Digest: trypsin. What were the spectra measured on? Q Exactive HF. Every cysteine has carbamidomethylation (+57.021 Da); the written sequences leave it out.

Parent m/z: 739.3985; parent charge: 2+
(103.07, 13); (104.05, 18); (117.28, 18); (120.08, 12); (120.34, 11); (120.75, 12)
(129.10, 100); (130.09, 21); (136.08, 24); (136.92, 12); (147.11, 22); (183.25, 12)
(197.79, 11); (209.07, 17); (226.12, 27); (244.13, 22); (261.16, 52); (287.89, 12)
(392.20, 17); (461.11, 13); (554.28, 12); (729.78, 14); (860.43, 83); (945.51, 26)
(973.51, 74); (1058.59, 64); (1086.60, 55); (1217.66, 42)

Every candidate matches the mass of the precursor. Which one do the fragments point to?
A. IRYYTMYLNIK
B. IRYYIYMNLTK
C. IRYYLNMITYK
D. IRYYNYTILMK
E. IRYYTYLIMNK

E. b and y ions that find a matching peak: 1 for A, 1 for B, 1 for C, 1 for D and 7 for E.

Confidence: near certain
Labelled peaks: 104.05 imm M | 129.10 y1-H2O+ | 130.09 y1-NH3+ | 136.08 imm Y | 147.11 y1+ | 244.13 y2-NH3+ | 261.16 y2+ | 392.20 y3+ | 860.43 b6+ | 945.51 a7+ | 973.51 b7+ | 1086.60 b8+ | 1217.66 b9+